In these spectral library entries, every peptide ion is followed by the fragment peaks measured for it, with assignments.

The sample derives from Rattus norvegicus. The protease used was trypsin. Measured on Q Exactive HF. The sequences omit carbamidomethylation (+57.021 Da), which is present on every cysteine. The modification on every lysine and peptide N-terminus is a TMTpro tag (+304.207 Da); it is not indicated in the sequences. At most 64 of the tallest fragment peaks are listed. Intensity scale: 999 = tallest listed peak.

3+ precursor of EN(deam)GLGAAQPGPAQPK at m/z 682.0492
[
110.0711 23
141.1021 26 "int(PA-CO)"
155.0814 89 "int(PG)"
169.0971 37 "int(PA)"
186.1235 23
200.1028 55 "int(AQ)"
209.0919 19
226.1184 41 "int(QP)"
230.1700 34
233.1801 24
243.1450 26
252.1342 43 "int(PGP)"
295.1764 49
297.1556 101 "int(AQP)"
305.2143 48 "tag ion"
323.1713 92 "int(PGPA)"
323.2247 38
335.1712 38
340.1978 72
354.1768 49 "int(AQPG)"
363.1660 34
388.2877 33
406.2083 41
433.2195 18
434.2029 34
434.2565 44 "b1"
451.2297 121 "int(PGPAQ)"
451.3195 138 "y1"
487.2621 52
547.3698 21
548.3724 999 "y2"
549.2835 95 "b2"
588.2946 23 "b3-H2O"
606.3051 183 "b3"
658.4210 79 "y3-H2O"
659.4036 107 "y3-NH3"
673.3845 20
676.4315 45 "y3"
691.3942 68 "a4"
701.3782 24 "b4-H2O"
719.3893 184 "b4"
747.4680 37 "y4"
758.4002 15 "b5-H2O"
776.4105 491 "b5"
819.4525 59 "a6"
827.4942 29 "y5-NH3"
838.4583 23
841.4694 24
844.5208 123 "y5"
847.4473 395 "b6"
890.4883 40 "a7"
901.5433 60 "y6"
918.4843 298 "b7"
935.5111 96
981.5718 20 "y7-NH3"
998.5947 363 "y7"
1018.5487 75 "a8"
1046.5431 291 "b8"
1108.6439 19
1182.6051 18 "b10-H2O"
1183.5922 21 "b10-NH3"
1200.6184 24 "b10"
1884.0509 18
1887.0577 24
]
Estimated probability: 99%

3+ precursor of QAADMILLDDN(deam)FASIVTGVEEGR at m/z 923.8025
[
120.0807 174 "immonium F"
136.0757 49
138.0549 49
159.0916 31
175.1189 40 "y1"
199.1805 29
204.0866 32
227.1026 90
230.1134 117
232.1404 48 "y2"
235.1077 56
277.1183 39
326.1712 114
348.2566 77
361.1828 35 "y3"
364.1504 30
395.1930 136
413.2024 52
433.2732 42 "b1"
451.3201 66
489.3355 38
490.2253 57 "y4"
504.3106 29 "b2"
548.3740 38
586.3888 67
646.3139 73 "y6"
666.3210 34
689.3157 98
690.3728 318 "b4"
703.4672 33
733.4572 260
747.3632 137 "y7"
816.5512 55
819.4528 52
821.4142 537 "b5"
832.5251 999
834.4315 27
846.4316 178 "y8"
882.5057 34
890.4913 39
906.5048 42 "a6"
934.4985 492 "b6"
959.5156 100 "y9"
981.5000 81
1005.5172 74
1046.5477 138 "y10"
1047.5815 275 "b7"
1058.6219 103
1076.5541 120
1117.5853 310 "y11"
1157.6912 98
1160.6658 70 "b8"
1190.6407 50
1226.7111 86
1244.7207 62
1264.6552 80 "y12"
1275.6975 35 "b9"
1379.6801 71 "y13"
1390.7196 31 "b10"
1453.8707 54
1494.7073 50 "y14"
1549.9205 35
1609.7340 64 "y15"
1776.0886 33
]
Estimated probability: 99%

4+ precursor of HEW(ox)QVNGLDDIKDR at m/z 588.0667
[
110.0712 737 "immonium H"
136.0756 108
157.0759 73
158.0600 76
175.0865 417
175.1189 403 "y1"
183.1128 71
207.6427 331
211.1189 77
221.6402 260 "b1^2"
230.1702 126
233.1803 75
285.1361 68
305.2144 261 "tag ion"
313.1295 118
314.1136 101
323.2250 190
388.2878 91
414.2785 289 "a1"
442.2733 844 "b1"
451.3197 203
519.3090 78
543.3207 201 "a2"
571.3160 967 "b2"
640.3367 105
650.4166 71
679.4096 79
745.3953 133 "a3"
755.3810 231 "b3-H2O"
767.3896 275
773.3900 999 "b3"
790.4177 343
794.4365 93
835.5325 297 "y4"
873.4537 188 "a4"
883.4375 121 "b4-H2O"
901.4487 659 "b4"
950.5590 330 "y5"
1000.5183 102 "b5"
1065.5858 204 "y6"
1075.5554 108
1078.5673 144
1171.5739 175 "b7"
1176.5850 72
1178.6697 101 "y7"
1189.5988 246
1193.6108 343
1235.6906 403 "y8"
1288.6674 205
1291.6786 205
1332.7085 229 "y9-NH3"
1349.7325 873 "y9"
1360.7061 126
1398.6978 78
1402.7129 114
1448.8040 622 "y10"
1559.8364 308 "y11-NH3"
1576.8597 186 "y11"
1600.8756 175
1604.8868 271
1760.9230 147 "y12-H2O"
1762.0126 219
2033.1162 106
2191.2527 84
]
Estimated probability: 90%

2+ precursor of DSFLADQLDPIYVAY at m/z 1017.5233
[
120.0807 54 "immonium F"
136.0756 170 "immonium Y"
138.0549 56
171.1127 41 "int(VA)"
182.0810 46 "y1"
183.1490 371 "int(PI-CO)"
185.0919 34 "int(DP-CO)"
186.0759 26
187.0712 34 "int(AD)"
196.0602 28
204.0865 45
211.1440 279 "int(PI)"
213.0869 38 "int(DP)"
230.1703 25
235.1440 128 "int(YV-CO)"
244.0926 96 "int(DQ)"
253.1182 77 "y2"
263.1389 96 "int(YV)"
271.1401 30
274.0920 27
298.1754 25
300.1553 26 "int(LAD)"
305.2144 36 "tag ion"
315.1298 63 "int(ADQ)"
326.1709 97 "int(LDP)"
334.1761 31 "y3-H2O"
340.1490 26
346.2126 25
348.2563 36
357.1766 55 "int(DQL)"
374.2074 226 "int(PIY)"
418.2985 33
445.2805 38
451.3197 81
455.1770 51
472.2037 56 "int(DQLD)"
473.2757 50 "int(PIYV)"
485.7615 24
489.2341 44 "int(DPIY)"
543.2405 42
604.3987 49
626.3468 36 "a3"
636.3303 27 "b3-H2O"
654.3417 321 "b3"
739.4312 51 "a4"
766.4233 24
767.4253 686 "b4"
838.4633 738 "b5"
953.4890 481 "b6"
970.5154 42
1012.5365 53
1022.5855 33
1053.5542 42 "a7"
1081.5483 432 "b7"
1166.6362 34 "a8"
1176.6201 60 "b8-H2O"
1194.6320 308 "b8"
1211.6597 30
1291.6484 101 "b9-H2O"
1292.6357 38 "b9-NH3"
1309.6595 999 "b9"
1406.7119 121 "b10"
1501.7794 26 "b11-H2O"
1519.7976 36 "b11"
]
Estimated probability: 99%